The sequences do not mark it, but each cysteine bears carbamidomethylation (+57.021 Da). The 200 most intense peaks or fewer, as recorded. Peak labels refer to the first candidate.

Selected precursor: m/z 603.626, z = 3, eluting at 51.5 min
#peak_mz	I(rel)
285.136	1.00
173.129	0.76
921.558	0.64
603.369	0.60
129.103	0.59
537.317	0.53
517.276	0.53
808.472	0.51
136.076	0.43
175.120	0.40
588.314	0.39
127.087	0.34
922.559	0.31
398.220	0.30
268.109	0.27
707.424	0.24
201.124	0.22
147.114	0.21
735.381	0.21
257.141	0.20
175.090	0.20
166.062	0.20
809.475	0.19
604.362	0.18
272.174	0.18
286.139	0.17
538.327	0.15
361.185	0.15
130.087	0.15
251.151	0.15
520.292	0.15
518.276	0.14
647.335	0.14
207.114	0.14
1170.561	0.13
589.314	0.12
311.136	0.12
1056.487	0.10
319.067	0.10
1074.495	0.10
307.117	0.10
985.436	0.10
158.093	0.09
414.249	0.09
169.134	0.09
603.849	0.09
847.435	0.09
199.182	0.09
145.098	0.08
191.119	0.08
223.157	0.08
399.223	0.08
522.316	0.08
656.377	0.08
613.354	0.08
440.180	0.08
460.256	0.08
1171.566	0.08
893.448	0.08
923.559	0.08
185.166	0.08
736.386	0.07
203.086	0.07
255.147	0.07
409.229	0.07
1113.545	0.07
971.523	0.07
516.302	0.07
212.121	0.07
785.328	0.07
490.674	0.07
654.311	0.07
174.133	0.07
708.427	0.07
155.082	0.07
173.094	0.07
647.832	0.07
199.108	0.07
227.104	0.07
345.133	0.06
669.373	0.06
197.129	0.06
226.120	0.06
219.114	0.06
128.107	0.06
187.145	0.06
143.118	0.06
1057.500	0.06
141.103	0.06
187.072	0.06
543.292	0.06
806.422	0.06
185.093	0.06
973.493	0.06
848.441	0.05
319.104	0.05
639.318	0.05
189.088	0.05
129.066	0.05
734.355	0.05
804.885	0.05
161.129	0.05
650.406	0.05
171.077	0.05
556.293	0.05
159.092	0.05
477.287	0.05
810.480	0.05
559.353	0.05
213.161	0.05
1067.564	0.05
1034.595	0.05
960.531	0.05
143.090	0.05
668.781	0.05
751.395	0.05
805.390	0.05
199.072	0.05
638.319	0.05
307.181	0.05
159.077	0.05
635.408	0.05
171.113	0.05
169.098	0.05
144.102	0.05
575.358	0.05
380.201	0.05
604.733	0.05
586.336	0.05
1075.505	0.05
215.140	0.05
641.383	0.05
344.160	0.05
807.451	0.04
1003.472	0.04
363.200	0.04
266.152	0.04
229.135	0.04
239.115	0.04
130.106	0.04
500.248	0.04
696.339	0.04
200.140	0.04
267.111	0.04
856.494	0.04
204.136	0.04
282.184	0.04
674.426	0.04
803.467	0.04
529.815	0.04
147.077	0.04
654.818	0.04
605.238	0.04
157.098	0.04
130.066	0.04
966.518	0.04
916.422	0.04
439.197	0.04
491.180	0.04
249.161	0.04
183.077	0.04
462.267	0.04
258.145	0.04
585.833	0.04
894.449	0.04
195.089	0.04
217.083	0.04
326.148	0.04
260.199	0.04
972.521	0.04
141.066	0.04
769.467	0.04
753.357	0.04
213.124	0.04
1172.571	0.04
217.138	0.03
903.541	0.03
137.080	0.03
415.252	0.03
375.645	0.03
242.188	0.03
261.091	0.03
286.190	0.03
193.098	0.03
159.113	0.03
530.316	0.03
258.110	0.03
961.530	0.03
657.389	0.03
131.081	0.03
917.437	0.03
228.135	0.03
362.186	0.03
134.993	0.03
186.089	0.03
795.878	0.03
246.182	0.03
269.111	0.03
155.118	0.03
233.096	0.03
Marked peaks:
  175.120 y1 +R
  361.185 y3 +GE
  460.256 y4 +V
  517.276 y5 +G
  588.314 y6 +A
  735.381 y7 +F
  806.422 y8 +A
  893.448 y9 +S
  1113.545 y11 +GY
  1170.561 y12 +G
  654.311 y13++ +H
  804.885 y16++ +ATE
  201.124 b2 +SI
  639.318 b6
  696.339 b7 +G
  753.357 b8 +G
  916.422 b9 +Y
  1003.472 b10 +S
  1074.495 b11 +A
  158.093 y1-NH3
  344.160 y3-NH3
  500.248 y5-NH3
  795.878 y16-H2O++
  985.436 b10-H2O
  1056.487 b11-H2O
  173.129 a2
  228.135 int(AGV)
  286.139 int(VGE)
  439.197 int(ATEH)
  136.076 Imm-Y
  137.080 Imm-Y 13C
  174.133 a2 13C
  362.186 y3 13C
  518.276 y5 13C
  589.314 y6 13C
  654.818 y13++ 13C
  736.386 y7 13C
  805.390 y16++ 13C
  894.449 y9 13C
  1075.505 b11 13C
  1171.566 y12 13C
  1172.571 y12 13C2
Sequence: SIATEHGGYSAFAGVGER (confidence 0.99)
Modifications: none
Chemical formula: C78H117N23O27
Theoretical neutral mass: 1807.8489 Da
Share of listed intensity explained: 27%
Measured neutral mass: 1807.856 Da
Order not fixed by the main ion series: S1-I2, A3-E5, G16-E17
Probable co-eluting peptide: FHLTGIPPAPR/2 at m/z 603.35, with y2 272.174, b2 285.136, b3 398.220, y5 537.317, b5 556.293, y6 650.406, b6 669.373, y7 707.424, y8 808.472, y9 921.558

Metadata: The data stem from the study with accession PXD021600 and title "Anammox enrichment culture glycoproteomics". Species in the dataset: Candidatus Kuenenia stuttgartensis and Candidatus Brocadia sapporoensis. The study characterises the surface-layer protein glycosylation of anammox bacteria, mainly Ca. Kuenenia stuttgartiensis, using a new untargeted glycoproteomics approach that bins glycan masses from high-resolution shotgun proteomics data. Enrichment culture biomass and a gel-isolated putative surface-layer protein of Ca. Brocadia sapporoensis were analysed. Experimental condition: material: enrichment culture biomass. Protease used: trypsin. MS instrument: Q Exactive | fragmentation: HCD.